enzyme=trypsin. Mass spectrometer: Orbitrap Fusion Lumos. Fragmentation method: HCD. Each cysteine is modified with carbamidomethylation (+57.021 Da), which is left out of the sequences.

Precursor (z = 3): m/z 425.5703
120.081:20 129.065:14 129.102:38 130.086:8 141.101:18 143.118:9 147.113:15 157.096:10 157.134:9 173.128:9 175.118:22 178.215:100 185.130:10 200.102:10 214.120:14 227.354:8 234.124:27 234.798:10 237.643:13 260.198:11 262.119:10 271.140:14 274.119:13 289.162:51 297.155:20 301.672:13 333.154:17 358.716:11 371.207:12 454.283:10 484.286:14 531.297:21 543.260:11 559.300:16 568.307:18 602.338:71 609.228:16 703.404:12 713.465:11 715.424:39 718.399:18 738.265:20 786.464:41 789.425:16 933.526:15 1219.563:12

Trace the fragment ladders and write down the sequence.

In neutral form, the 3+ precursor at m/z 425.5703 has a mass of 1273.689 Da.

We read the y series from the C-terminus, starting from water plus a proton (19.018):
y1 175.118: +156.100 = R
y? 289.162: +114.044 = a gap consistent with N, or G + G
y? 531.297: +242.135 = a gap (could be E + L/I, or K + N, in either order)
y? 602.338: +71.041 = A
y? 715.424: +113.086 = L/I
y? 786.464: +71.040 = A
y? 933.526: +147.062 = F
Subtract the last y ion from the whole peptide (MH+): 341.17 = a stretch that the mass alone does not identify

Result: (341.17 Da)FALA(242.135 Da)(114.044 Da)R, incomplete where a mass is shown. L = Leu or Ile.

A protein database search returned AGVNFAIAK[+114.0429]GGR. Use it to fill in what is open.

AGVN weighs 341.170, for the gap of 341.17.
K[+114.0429] weighs 242.138, for the gap of 242.135.
GG weighs 114.043, for the gap of 114.044.
Whole peptide: calculated 1273.689 Da, measured 1273.689.

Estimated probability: 0.99
Explained peaks: immonium F at 120.081; b2 at 129.065; y1 at 175.118; internal GVN at 271.140; y3 at 289.162; y5(2+) at 301.672; internal NFA at 333.154; internal IAK[+114.0429]G at 484.286; y4 at 531.297; b6-17 at 543.260; y5 at 602.338; y6 at 715.424; y7 at 786.464; y8 at 933.526